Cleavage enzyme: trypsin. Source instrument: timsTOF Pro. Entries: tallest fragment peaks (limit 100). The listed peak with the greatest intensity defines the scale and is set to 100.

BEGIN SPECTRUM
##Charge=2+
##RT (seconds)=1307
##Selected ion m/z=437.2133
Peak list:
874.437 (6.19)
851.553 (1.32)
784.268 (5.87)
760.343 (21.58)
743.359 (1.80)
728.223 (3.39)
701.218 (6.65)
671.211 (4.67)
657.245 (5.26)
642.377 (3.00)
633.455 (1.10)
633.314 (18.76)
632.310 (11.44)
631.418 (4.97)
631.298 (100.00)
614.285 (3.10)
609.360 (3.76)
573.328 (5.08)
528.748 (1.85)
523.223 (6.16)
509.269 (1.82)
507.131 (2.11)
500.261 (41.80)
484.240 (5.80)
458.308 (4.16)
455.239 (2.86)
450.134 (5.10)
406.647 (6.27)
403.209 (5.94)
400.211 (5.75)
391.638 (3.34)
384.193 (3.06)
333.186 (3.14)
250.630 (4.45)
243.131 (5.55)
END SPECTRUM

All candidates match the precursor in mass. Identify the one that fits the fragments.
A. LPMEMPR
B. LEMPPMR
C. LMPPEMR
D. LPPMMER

(B)

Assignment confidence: 98%
Ion assignments: 403.209 y(3) | 500.261 y(4) | 631.298 y(5) | 760.343 y(6) | 243.131 b(2)